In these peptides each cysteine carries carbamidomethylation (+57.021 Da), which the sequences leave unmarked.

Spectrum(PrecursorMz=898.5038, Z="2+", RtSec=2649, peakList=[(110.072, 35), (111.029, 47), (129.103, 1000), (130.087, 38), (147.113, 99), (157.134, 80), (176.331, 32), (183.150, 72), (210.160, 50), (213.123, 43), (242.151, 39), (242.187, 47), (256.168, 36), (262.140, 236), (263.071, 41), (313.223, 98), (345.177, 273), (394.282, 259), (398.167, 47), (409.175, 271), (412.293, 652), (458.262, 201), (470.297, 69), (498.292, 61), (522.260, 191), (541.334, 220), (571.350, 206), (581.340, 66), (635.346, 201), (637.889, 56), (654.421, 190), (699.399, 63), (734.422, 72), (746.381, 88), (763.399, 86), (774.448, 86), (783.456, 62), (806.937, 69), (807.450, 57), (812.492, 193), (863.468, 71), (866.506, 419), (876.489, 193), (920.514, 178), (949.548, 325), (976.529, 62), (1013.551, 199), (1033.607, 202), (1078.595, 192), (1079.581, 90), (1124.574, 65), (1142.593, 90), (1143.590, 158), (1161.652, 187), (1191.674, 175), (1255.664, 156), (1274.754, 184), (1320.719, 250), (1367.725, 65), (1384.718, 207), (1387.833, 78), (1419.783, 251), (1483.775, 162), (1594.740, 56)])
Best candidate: ALKVEIEHLQLLM[+15.9949]DK (confident)
Modified residues: oxidation on M13
Error: +0.9 ppm
Share of listed intensity explained: 87%
Protein match: Kinesin-like protein KIF6 (KIF6, Q6ZMV9)
Organism: Homo sapiens
Measured neutral mass: 1794.993 Da
Residues whose order the peaks leave open: A1-K3
Assignments: y(1) = 147.113 | y(2) = 262.140 | y(3) = 409.175 | y(4) = 522.260 | y(5) = 635.346 | y(6) = 763.399 | y(7) = 876.489 | y(8) = 1013.551 | y(9) = 1142.593 | y(10) = 1255.664 | y(11) = 1384.718 | y(12) = 1483.775 | b(3) = 313.223 | b(4) = 412.293 | b(5) = 541.334 | b(6) = 654.421 | b(7) = 783.456 | b(8) = 920.514 | b(9) = 1033.607 | b(10) = 1161.652 | b(10)^2+ = 581.340 | b(11) = 1274.754 | b(11)^2+ = 637.889 | b(12) = 1387.833 | y(1)-H2O = 129.103 | y(1)-NH3 = 130.087 | y(3)-CH4SO = 345.177 | y(4)-CH4SO = 458.262 | y(5)-CH4SO = 571.350 | y(6)-NH3 = 746.381 | y(7)-CH4SO = 812.492 | y(8)-CH4SO = 949.548 | y(9)-CH4SO = 1078.595 | y(9)-H2O = 1124.574 | y(10)-CH4SO = 1191.674 | y(11)-CH4SO = 1320.719 | y(12)-CH4SO = 1419.783 | b(4)-H2O = 394.282 | a(2) = 157.134 | parent-CH4SO^2+ = 866.506 | int. LQ = 242.151 | int. LK = 242.187 | int. M[+15.9949]D = 263.071 | int. LKVE = 470.297 | H immonium = 110.072

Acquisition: The material is from Homo sapiens. Proteolysis: trypsin. Peptides were fragmented with HCD.